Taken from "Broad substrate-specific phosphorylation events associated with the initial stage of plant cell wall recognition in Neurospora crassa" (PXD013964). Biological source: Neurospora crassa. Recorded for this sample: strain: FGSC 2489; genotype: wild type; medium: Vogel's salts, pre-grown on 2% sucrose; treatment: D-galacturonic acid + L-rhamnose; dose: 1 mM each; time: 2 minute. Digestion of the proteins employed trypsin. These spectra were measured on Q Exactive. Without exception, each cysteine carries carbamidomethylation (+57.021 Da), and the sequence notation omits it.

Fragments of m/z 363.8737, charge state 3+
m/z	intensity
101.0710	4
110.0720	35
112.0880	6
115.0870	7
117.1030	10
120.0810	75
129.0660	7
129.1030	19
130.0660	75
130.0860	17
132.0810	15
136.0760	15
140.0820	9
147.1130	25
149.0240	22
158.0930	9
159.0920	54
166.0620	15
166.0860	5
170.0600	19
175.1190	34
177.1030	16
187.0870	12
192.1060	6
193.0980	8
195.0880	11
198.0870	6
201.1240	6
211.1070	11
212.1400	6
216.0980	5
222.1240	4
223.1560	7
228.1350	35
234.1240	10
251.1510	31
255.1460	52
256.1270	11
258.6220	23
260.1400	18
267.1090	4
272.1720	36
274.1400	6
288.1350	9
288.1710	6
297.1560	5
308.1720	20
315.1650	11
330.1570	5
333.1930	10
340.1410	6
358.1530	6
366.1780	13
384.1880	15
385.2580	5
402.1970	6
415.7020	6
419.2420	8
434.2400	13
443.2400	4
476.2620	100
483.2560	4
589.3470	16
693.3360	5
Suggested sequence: VQSSVLGFPR (almost certain)
Error: +1.3 ppm | Bond coverage: 8 of 9 | From protein: 5-methyltetrahydropteroyltriglutamate--homocysteine S-methyltransferase (met-8, Q1K5P6) | Species: Neurospora crassa | Residues the ladder does not order: V1-Q2
Assigned peaks:
101.0710	4	immonium Q
110.0720	35	none
112.0880	6	immonium R-NH3
115.0870	7	none
117.1030	10	none
120.0810	75	immonium F
129.0660	7	none
129.1030	19	none
130.0660	75	none
130.0860	17	none
132.0810	15	none
136.0760	15	none
140.0820	9	none
147.1130	25	none
149.0240	22	none
158.0930	9	y1-NH3
159.0920	54	none
166.0620	15	none
166.0860	5	none
170.0600	19	none
175.1190	34	y1
177.1030	16	none
187.0870	12	none
192.1060	6	none
193.0980	8	none
195.0880	11	none
198.0870	6	none
201.1240	6	none
211.1070	11	b2-NH3
212.1400	6	none
216.0980	5	none
222.1240	4	none
223.1560	7	none
228.1350	35	b2
234.1240	10	none
251.1510	31	none
255.1460	52	y2-NH3
256.1270	11	int(SSV-H2O)
258.6220	23	none
260.1400	18	none
267.1090	4	none
272.1720	36	y2
274.1400	6	int(SSV)
288.1350	9	none
288.1710	6	none
297.1560	5	b3-H2O
308.1720	20	none
315.1650	11	b3
330.1570	5	none
333.1930	10	none
340.1410	6	none
358.1530	6	none
366.1780	13	none
384.1880	15	b4-H2O
385.2580	5	none
402.1970	6	b4
415.7020	6	none
419.2420	8	y3
434.2400	13	none
443.2400	4	none
476.2620	100	y4
483.2560	4	b5-H2O
589.3470	16	y5
693.3360	5	none